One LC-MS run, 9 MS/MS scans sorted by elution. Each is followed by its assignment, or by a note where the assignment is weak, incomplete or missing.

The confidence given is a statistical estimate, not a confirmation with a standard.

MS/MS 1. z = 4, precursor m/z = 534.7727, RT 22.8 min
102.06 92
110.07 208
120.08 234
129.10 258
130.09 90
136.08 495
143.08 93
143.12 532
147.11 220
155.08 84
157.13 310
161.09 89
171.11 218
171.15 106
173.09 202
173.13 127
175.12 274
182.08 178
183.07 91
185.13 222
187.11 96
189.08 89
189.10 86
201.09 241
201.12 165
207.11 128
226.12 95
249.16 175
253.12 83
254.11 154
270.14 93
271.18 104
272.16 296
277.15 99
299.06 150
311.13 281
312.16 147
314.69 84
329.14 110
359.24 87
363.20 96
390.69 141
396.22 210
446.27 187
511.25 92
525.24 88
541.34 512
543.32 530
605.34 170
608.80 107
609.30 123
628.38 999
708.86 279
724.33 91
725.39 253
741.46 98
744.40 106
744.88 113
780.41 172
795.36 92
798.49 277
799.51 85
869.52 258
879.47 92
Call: AVTNEHFHTALGNSNPSALR
Certainty: good
Molecular formula: C91H142N30O30 | Theoretical neutral mass: 2135.0508 Da | Precursor error: +5.1 ppm
Fragment matches: y1 +R at 175.12, y3 +AL at 359.24, y4 +S at 446.27, y5 +P at 543.32, y7 +SN at 744.40, b2 +AV at 171.11, y2-NH3 at 271.18, a2 at 143.12, E immonium at 102.06, H immonium at 110.07, F immonium at 120.08

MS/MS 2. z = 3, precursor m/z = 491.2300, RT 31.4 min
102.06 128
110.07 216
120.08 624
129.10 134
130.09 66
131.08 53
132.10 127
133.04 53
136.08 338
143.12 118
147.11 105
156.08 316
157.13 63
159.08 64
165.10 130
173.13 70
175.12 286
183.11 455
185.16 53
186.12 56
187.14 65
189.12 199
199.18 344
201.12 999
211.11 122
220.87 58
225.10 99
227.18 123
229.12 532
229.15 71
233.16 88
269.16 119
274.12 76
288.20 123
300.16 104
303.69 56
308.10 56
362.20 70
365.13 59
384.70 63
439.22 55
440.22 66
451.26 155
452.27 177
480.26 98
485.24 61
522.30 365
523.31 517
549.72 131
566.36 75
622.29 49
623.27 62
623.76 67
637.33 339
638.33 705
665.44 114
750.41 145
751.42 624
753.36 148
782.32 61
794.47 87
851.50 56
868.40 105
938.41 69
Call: ILFC[Carbamidomethyl]GVC[Carbamidomethyl]HTDLH
Certainty: good
Molecular formula: C64H98N18O18S2 | Theoretical neutral mass: 1470.6748 Da | Precursor error: -4.5 ppm
Fragment matches: y1 +H at 156.08, y2 +L at 269.16, y4 +TD at 485.24, y5 +H at 622.29, y6 +C[Carbamidomethyl] at 782.32, y8 +GV at 938.41, y9++ +C[Carbamidomethyl] at 549.72, y10++ +F at 623.27, b2 +IL at 227.18, a2 at 199.18, H immonium at 110.07, F immonium at 120.08, C(cam) immonium at 133.04

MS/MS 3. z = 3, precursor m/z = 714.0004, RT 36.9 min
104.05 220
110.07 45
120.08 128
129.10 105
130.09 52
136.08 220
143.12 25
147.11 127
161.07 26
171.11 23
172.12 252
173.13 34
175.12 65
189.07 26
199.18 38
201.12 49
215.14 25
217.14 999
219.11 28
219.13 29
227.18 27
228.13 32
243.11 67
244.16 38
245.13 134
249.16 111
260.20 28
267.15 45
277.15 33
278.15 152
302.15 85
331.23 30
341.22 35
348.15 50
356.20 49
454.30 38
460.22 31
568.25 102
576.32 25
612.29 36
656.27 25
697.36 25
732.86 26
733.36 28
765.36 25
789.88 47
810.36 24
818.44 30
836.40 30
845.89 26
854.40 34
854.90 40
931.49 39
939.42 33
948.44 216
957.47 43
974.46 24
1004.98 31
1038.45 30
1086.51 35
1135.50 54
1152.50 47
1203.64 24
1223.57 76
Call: MIGMENAGIHETTYNSIMK
Certainty: firm
Molecular formula: C90H146N24O30S3 | Theoretical neutral mass: 2138.9799 Da | Precursor error: -0.2 ppm
Fragment matches: y1 +K at 147.11, y2 +M at 278.15, y8 at 957.47, y9 +E at 1086.51, y10 +H at 1223.57, y10++ at 612.29, y13++ +AGI at 732.86, y14++ +N at 789.88, y15++ +E at 854.40, y17++ +GM at 948.44, y18++ +I at 1004.98, b2 +MI at 245.13, b3 +G at 302.15, y1-H2O at 129.10, y1-NH3 at 130.09, y15-NH3++ at 845.89, a2 at 217.14, internal IG-CO at 143.12, internal GM-CO at 161.07, internal IG at 171.11, internal SI-CO at 173.13, internal GM at 189.07, internal SI at 201.12, internal NAG at 243.11, M immonium at 104.05, H immonium at 110.07, Y immonium at 136.08, y13++ isotope at 733.36, y15++ isotope at 854.90

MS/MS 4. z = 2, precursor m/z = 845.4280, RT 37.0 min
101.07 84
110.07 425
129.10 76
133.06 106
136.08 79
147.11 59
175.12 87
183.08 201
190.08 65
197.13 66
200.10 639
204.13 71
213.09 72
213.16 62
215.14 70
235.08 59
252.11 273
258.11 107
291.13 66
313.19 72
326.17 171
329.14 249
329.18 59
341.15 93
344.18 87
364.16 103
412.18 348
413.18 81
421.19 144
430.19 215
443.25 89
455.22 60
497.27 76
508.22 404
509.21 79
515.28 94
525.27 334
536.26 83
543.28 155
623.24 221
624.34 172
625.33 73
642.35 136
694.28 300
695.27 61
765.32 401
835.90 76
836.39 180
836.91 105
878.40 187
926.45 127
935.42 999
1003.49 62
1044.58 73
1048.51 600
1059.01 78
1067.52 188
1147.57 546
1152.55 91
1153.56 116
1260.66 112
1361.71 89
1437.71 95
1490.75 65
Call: AQETIVIGLAADSGC[Carbamidomethyl]GK
Certainty: firm
Molecular formula: C70H120N20O26S | Theoretical neutral mass: 1688.8403 Da | Precursor error: +0.7 ppm
Fragment matches: y1 +K at 147.11, y2 +G at 204.13, y3 +C[Carbamidomethyl] at 364.16, y4 +G at 421.19, y5 +S at 508.22, y6 +D at 623.24, y7 +A at 694.28, y8 +A at 765.32, y9 +L at 878.40, y10 +G at 935.42, y11 +I at 1048.51, y12 +V at 1147.57, y13 +I at 1260.66, y14 +T at 1361.71, y15 +E at 1490.75, b2 +AQ at 200.10, b3 +E at 329.14, b4 +T at 430.19, b5 +I at 543.28, b6 +V at 642.35, y1-H2O at 129.10, b2-NH3 at 183.08, b4-H2O at 412.18, b5-H2O at 525.27, b6-H2O at 624.34, a5 at 515.28, precursor-NH3++ at 836.91, internal TI-H2O at 197.13, internal IV at 213.16, internal TI at 215.14, internal QE at 258.11, internal GLAA at 313.19, internal ETI-H2O at 326.17, internal ETI at 344.18, internal ETIV at 443.25, Q immonium at 101.07

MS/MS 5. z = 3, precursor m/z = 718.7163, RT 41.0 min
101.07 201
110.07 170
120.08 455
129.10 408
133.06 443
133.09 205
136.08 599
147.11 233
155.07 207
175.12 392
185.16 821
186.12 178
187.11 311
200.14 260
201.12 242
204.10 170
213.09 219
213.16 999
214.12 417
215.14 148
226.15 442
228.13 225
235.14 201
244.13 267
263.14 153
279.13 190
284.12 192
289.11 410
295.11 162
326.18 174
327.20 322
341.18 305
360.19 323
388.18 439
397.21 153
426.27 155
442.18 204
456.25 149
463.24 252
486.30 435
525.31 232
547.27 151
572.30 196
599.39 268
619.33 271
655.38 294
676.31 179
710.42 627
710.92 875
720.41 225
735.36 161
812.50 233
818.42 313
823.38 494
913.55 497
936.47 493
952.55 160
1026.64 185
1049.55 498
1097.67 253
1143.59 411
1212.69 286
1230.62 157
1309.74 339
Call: VLVNIEQQSPDIAQGVHGHL
Certainty: good
Molecular formula: C94H152N28O30 | Theoretical neutral mass: 2153.1229 Da | Precursor error: +1.9 ppm
Fragment matches: y3 +GHL at 326.18, y4 +H at 463.24, y6 +GV at 619.33, y8 +AQ at 818.42, y11 +PDI at 1143.59, y11++ at 572.30, y12 +S at 1230.62, b2 +VL at 213.16, b4 +VN at 426.27, y14-NH3++ at 735.36, a2 at 185.16, internal LVN at 327.20, internal PDIA at 397.21, internal VNIE at 456.25, Q immonium at 101.07, H immonium at 110.07

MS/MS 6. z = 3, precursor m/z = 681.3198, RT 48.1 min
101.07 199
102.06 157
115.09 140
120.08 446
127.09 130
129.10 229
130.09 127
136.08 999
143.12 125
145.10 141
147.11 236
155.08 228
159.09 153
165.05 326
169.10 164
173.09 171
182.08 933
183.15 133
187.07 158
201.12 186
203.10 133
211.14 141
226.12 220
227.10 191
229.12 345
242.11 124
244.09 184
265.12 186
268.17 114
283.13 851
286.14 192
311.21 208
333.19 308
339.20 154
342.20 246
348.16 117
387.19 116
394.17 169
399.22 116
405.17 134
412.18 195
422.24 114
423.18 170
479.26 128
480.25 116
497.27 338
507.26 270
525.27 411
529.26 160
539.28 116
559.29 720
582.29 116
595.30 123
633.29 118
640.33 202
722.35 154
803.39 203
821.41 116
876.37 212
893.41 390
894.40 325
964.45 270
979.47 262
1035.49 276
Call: ATQDLYDSIAAGNYPEWK
Certainty: firm
Molecular formula: C92H132N22O31 | Theoretical neutral mass: 2040.9429 Da | Precursor error: -2.6 ppm
Fragment matches: y1 +K at 147.11, y2 +W at 333.19, y4 +PE at 559.29, y5 +Y at 722.35, y7 +GN at 893.41, y8 +A at 964.45, y9 +A at 1035.49, b2 +AT at 173.09, b5 +QDL at 529.26, y1-H2O at 129.10, y1-NH3 at 130.09, b2-H2O at 155.08, b8-H2O at 876.37, a2 at 145.10, internal DSIA at 387.19, Q immonium at 101.07, E immonium at 102.06, Y immonium at 136.08, W immonium at 159.09

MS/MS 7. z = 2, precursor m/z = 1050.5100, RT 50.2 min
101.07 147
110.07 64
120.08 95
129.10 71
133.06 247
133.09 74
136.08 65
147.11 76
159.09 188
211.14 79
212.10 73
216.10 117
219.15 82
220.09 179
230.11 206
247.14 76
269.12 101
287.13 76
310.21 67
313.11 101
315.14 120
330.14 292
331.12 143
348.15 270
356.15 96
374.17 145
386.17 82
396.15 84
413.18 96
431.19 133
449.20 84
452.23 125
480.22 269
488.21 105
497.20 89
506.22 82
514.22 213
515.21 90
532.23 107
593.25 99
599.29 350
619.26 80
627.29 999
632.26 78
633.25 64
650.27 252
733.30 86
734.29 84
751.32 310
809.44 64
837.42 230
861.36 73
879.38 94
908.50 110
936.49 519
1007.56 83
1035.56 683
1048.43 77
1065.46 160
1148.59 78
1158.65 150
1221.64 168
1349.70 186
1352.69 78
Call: LNDHFPLVVWQTGSGTQSN
Certainty: firm
Molecular formula: C93H138N26O30 | Theoretical neutral mass: 2099.0072 Da | Precursor error: -0.8 ppm
Fragment matches: y1 +N at 133.06, y2 +S at 220.09, y3 +Q at 348.15, y4 +T at 449.20, y5 +G at 506.22, y6 +S at 593.25, y7 +G at 650.27, y8 +T at 751.32, y9 +Q at 879.38, y10 +W at 1065.46, b4 at 480.22, b5 +F at 627.29, b7 +PL at 837.42, b8 +V at 936.49, b9 +V at 1035.56, b10 +W at 1221.64, b11 +Q at 1349.70, y3-H2O at 330.14, y3-NH3 at 331.12, y4-H2O at 431.19, y5-H2O at 488.21, y7-H2O at 632.26, y7-NH3 at 633.25, y8-NH3 at 734.29, y10-NH3 at 1048.43, a4 at 452.23, a5 at 599.29, a8 at 908.50, a9 at 1007.56, internal PL at 211.14, internal QT-H2O at 212.10, internal QS at 216.10, internal QT at 230.11, internal QTG-H2O at 269.12, internal QTG at 287.13, internal PLV at 310.21, internal WQ at 315.14, internal QTGS at 374.17, Q immonium at 101.07, H immonium at 110.07, F immonium at 120.08, W immonium at 159.09

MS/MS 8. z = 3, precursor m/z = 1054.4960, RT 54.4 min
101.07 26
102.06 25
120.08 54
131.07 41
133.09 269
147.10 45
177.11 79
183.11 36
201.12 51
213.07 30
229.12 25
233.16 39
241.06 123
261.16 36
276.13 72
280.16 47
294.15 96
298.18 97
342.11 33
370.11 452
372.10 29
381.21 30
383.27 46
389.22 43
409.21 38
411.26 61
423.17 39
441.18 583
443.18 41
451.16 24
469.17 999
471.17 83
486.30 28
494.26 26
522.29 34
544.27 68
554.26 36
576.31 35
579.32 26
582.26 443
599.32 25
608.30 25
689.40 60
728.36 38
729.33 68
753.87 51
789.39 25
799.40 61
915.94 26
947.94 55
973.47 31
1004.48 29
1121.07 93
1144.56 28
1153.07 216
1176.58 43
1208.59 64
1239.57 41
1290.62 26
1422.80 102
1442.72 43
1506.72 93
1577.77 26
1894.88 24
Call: C[Pyro-carbamidomethyl]PEVLFQPSLIGMEAPGIHETTYNSIM[Oxidation]K
Certainty: tentative
Fragment matches: y2 +M[Oxidation]K at 294.15, y4 +SI at 494.26, y5 +N at 608.30, y8 +TTY at 973.47, y10 +HE at 1239.57, y13 +PGI at 1506.72, y13++ at 753.87, y14 +A at 1577.77, y14++ at 789.39, y17 +GME at 1894.88, y17++ at 947.94, y18++ +I at 1004.48, y21++ +PSL at 1153.07, y23++ +FQ at 1290.62, b2 +C[Pyro-carbamidomethyl]P at 241.06, b3 +E at 370.11, b4 +V at 469.17, b5 +L at 582.26, b6 +F at 729.33, y13-CH4SO at 1442.72, y17-CH4SO++ at 915.94, y21-CH4SO++ at 1121.07, y21-NH3++ at 1144.56, y22-NH3++ at 1208.59, b4-H2O at 451.16, a2 at 213.07, a3 at 342.11, a4 at 441.18, a5 at 554.26, internal SL-H2O at 183.11, internal SL at 201.12, internal EV at 229.12, internal LF-CO at 233.16, internal LF at 261.16, internal FQ at 276.13, internal PSL-H2O at 280.16, internal PSL at 298.18, internal LFQ at 389.22, internal PSLI at 411.26, internal PSLIGM at 599.32, Q immonium at 101.07, E immonium at 102.06, F immonium at 120.08

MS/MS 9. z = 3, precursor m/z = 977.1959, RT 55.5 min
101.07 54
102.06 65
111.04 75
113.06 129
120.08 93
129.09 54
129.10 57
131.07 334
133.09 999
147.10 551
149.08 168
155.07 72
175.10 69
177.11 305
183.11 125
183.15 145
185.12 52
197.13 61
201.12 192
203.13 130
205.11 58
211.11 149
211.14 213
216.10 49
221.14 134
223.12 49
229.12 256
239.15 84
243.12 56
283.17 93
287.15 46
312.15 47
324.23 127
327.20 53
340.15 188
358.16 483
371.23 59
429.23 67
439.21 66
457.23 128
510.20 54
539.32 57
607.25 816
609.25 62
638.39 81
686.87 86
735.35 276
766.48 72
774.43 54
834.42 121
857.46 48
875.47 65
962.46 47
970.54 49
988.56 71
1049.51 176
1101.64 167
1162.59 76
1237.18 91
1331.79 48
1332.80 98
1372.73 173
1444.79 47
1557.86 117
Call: EVEVPVVGGHAGVTILPLLSQVKPPC[Carbamidomethyl]SF
Certainty: good
Molecular formula: C134H217N33O38S | Theoretical neutral mass: 2928.5783 Da | Precursor error: -4.2 ppm
Fragment matches: y4 at 510.20, y5 +P at 607.25, y6 +K at 735.35, y7 +V at 834.42, y8 +Q at 962.46, y9 +S at 1049.51, y10 +L at 1162.59, y12 +PL at 1372.73, y12++ at 686.87, y24++ at 1237.18, b2 +EV at 229.12, b3 +E at 358.16, b4 +V at 457.23, b15 at 1444.79, b16 +L at 1557.86, b2-H2O at 211.11, b3-H2O at 340.15, b4-H2O at 439.21, a1 at 102.06, a2 at 201.12, a4 at 429.23, internal LP-CO at 183.15, internal VP at 197.13, internal LP at 211.14, internal SQ at 216.10, internal ILP at 324.23, internal GVTI at 371.23, internal PLLSQ at 539.32, internal PLLSQV at 638.39, Q immonium at 101.07, F immonium at 120.08

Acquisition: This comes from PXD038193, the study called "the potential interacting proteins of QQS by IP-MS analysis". Origin (species): Arabidopsis thaliana. Recorded for this sample: material: anthers; time: flower stage 12-15; genotype: QQS overexpression (35S:QQS-Flag); extract: anti-FLAG immunoprecipitation. The protease used was trypsin. The instrument was LTQ, and the fragmentation method was HCD.